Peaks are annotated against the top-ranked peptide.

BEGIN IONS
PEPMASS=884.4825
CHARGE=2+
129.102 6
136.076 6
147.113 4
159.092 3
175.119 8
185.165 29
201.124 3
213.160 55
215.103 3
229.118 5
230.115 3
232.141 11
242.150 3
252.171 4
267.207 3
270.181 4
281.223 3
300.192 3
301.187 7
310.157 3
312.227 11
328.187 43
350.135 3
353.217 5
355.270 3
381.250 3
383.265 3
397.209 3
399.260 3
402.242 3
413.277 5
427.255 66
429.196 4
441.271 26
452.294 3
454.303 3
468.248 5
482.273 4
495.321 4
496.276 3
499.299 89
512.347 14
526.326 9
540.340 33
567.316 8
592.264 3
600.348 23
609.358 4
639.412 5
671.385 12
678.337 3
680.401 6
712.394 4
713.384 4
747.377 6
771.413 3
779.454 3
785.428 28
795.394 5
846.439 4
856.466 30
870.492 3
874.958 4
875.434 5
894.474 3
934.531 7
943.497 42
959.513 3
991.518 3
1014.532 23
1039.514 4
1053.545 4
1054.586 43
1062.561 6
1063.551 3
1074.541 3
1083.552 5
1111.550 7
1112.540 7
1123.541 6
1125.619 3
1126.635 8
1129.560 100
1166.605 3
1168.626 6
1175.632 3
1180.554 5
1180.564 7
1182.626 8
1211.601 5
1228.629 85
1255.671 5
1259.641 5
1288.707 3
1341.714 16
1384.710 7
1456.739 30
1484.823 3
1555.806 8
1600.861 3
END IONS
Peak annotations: 175.119 (y1+ +R) | 232.141 (y2+ +G) | 402.242 (y4+ +GL) | 499.299 (y5+ +P) | 600.348 (y6+ +T) | 671.385 (y7+ +A) | 785.428 (y8+ +N) | 856.466 (y9+ +A) | 943.497 (y10+ +S) | 1014.532 (y11+ +A) | 1129.560 (y12+ +S(fo)) | 1228.629 (y13+ +V) | 1341.714 (y14+ +I) | 1456.739 (y15+ +D) | 1555.806 (y16+ +V) | 213.160 (b2+ +VL) | 312.227 (b3+ +V) | 427.255 (b4+ +D) | 540.340 (b5+ +I) | 639.412 (b6+ +V) | 1168.626 (b12+) | 482.273 (y5-NH3+) | 1111.550 (y12-H2O+) | 1112.540 (y12-NH3+) | 1211.601 (y13-NH3+) | 185.165 (a2+) | 399.260 (a4+) | 512.347 (a5+) | 201.124 (internal DI-CO) | 215.103 (internal VD) | 229.118 (internal DI) | 230.115 (internal ASA) | 328.187 (internal LVD) | 441.271 (internal LVDI)
Top candidate: VLVDIVS(fo)ASANATPGLGR
Confidence: 0.90
Alternatives: nothing close
Calculated mass: 1766.9527 Da
Mass error: -1.3 ppm
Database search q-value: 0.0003

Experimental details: Species of origin: Arabidopsis thaliana. Sample details: strain: Col-0; material: root; treatment: biotin 150 µM, 1 h; extract: streptavidin pull-down of biotinylated proteins. The proteins were cleaved with trypsin. Spectrometer: Q Exactive HF. Fragments with a clear isotope pattern were recalculated as singly charged ions.